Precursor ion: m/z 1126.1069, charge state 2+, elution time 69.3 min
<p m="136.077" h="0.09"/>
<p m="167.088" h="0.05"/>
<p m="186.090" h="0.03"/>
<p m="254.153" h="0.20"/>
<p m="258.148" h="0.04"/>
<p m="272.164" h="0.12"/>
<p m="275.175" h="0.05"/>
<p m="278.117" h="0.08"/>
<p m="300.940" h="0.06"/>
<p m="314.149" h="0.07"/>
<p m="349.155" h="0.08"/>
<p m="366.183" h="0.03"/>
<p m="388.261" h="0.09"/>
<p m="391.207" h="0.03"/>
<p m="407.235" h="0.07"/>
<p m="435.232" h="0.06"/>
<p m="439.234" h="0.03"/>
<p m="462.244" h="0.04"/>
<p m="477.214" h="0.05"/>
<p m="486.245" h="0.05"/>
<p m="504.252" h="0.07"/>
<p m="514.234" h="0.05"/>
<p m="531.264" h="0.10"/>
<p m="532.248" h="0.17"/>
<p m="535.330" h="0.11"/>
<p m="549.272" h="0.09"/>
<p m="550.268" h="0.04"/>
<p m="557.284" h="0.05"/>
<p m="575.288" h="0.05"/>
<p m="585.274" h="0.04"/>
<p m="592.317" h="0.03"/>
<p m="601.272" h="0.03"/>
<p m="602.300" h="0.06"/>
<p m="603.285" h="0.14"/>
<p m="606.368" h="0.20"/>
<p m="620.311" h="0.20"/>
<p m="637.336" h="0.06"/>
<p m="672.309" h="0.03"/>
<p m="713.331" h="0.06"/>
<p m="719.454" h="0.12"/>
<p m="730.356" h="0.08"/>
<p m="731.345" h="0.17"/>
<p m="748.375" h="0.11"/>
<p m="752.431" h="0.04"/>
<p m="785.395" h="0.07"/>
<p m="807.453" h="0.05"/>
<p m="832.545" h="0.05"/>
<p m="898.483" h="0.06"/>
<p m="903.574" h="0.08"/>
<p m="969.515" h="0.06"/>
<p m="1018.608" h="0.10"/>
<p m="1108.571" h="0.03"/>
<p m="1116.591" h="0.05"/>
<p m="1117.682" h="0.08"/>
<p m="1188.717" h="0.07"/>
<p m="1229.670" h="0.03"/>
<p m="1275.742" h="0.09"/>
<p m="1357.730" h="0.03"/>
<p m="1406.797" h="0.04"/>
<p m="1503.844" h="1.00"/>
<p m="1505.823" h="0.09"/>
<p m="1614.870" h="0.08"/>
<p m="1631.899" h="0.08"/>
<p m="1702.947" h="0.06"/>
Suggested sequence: ASLYNAQPMSAVDALIAFLQK
Chance of being right: 99%
Chemical formula: C102H163N25O30S | Calculated monoisotopic mass: 2250.1718 Da | Precursor error: +12.2 ppm | Share of listed intensity explained: 81% | Measured neutral mass: 2250.199 Da
Assigned peaks: Y immonium 136.077, internal-NA 186.090, b3-H2O 254.153, y2-NH3 258.148, b3 272.164, y2 275.175, internal-YN 278.117, internal-NAQ 314.149, internal-YNA 349.155, y3 388.261, a4 407.235, b4 435.232, internal-LYNA 462.244, internal-YNAQ 477.214, internal-PMSAV 486.245, b5-H2O 531.264, b5-NH3 532.248, y4 535.330, b5 549.272, a6 592.317, internal-PMSAVD 601.272, b6-H2O 602.300, b6-NH3 603.285, y5 606.368, b6 620.311, y6 719.454, b7-H2O 730.356, b7-NH3 731.345, b7 748.375, y14++ 752.431, y15-H2O++ 807.453, y7 832.545, y8 903.574, y9 1018.608, y10 1117.682, y11 1188.717, y12 1275.742, y13 1406.797, y14 1503.844, y15-NH3 1614.870, y15 1631.899, y16 1702.947

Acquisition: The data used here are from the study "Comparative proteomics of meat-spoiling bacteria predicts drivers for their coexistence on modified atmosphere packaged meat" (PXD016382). Recorded for this sample: material: bacterial cells; medium: meat simulation medium; time: exponential growth phase. Proteins were cut into peptides with trypsin. Spectra from Q Exactive HF-X, fragmentation method HCD.